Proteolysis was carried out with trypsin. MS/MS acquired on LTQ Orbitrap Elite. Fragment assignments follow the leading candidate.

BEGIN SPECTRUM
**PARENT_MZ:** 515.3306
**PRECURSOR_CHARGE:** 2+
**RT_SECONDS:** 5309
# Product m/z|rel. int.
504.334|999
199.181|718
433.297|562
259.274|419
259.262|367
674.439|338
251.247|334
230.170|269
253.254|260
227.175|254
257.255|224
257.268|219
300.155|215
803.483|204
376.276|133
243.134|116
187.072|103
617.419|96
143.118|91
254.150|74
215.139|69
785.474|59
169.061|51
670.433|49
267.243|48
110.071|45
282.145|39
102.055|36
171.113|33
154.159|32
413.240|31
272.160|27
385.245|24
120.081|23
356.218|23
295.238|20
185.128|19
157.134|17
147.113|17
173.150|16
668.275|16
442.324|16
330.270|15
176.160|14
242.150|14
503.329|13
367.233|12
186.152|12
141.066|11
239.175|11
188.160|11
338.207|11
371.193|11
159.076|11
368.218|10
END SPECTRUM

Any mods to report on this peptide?
Yes, report a TMT 6/10/11-plex tag on K8.

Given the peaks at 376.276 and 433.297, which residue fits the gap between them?
The observed gap, 57.021, agrees with the residue mass of glycine (G), 57.021.

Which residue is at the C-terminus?
The residue is lysine (K).

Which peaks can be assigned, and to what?
immonium E (102.06); int. GI-CO (143.12); int. IA-CO (157.13); int. EG-CO (159.08); int. EG-H2O (169.06); int. GI (171.11); int. IA (185.13); int. EG (187.07); a2 (199.18); int. LE-CO (215.14); b2 (227.18); intact tag (230.17); int. GIA (242.15); int. LE (243.13); int. LEG-H2O (282.15); int. LEG (300.16); b3-H2O (338.21); b3 (356.22); int. EGIA (371.19); y1 (376.28); a4 (385.25); b4 (413.24); y2 (433.30); y3 (504.33); y4 (617.42); y5 (674.44); y6-H2O (785.47); y6 (803.48)

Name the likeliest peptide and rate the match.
{"LLEGIAGK(tmt)": "99%"}

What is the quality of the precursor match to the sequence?
Taking 515.3289 as the calculated m/z, the error equals +3.3 ppm.

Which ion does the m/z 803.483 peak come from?
The peak at m/z 803.483 belongs to y6, i.e. the last 6 residues (EGIAGK), charge 1+.

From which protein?
NTR domain-containing protein (MGAL_10B092205A, A0A8B6BPL4), residues 141 to 148; the same sequence is also encoded elsewhere (other genes: 1).